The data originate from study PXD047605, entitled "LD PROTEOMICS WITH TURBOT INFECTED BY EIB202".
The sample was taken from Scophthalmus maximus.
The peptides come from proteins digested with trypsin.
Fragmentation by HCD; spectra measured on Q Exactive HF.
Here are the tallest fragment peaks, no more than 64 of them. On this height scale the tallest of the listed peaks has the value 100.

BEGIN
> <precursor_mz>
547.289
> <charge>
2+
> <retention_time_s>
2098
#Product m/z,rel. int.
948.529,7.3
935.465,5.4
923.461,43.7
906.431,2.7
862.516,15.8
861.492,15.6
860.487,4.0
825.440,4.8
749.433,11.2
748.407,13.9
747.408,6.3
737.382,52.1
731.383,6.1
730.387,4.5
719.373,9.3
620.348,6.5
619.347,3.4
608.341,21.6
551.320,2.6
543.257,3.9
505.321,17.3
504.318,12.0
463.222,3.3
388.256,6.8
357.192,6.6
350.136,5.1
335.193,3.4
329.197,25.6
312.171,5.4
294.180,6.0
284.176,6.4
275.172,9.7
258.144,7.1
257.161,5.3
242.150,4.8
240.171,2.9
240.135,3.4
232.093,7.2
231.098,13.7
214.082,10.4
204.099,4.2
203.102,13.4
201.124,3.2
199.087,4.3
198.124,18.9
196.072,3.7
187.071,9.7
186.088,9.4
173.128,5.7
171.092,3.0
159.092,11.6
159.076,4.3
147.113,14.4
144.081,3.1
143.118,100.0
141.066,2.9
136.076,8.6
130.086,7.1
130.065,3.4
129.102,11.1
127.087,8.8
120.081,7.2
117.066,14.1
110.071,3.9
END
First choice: [+57.0215]-LWEGYLQK
Confidence in the match: 85%
Formula: C52H76N12O14 | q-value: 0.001 | Observed mass: 1092.563 Da | Residues the ladder does not order: none
Explained peaks: a1 at 143.118 | y6 at 737.382 | y7 at 923.461 | a2 at 329.197 | y5 at 608.341 | y1 at 147.113 | imm W at 159.092 | y1-18 at 129.102 | internal EG at 187.071 | y2 at 275.172 | y6-18 at 719.373 | imm Y at 136.076 | y1-17 at 130.086 | y2-17 at 258.144 | y3 at 388.256 | b2 at 357.192 | y2-18 at 257.161 | internal EGY at 350.136 | internal LQ at 242.150 | internal EG-28 at 159.076 | b4 at 543.257 | internal EGYL at 463.222 | y7-17 at 906.431 | y4 at 551.320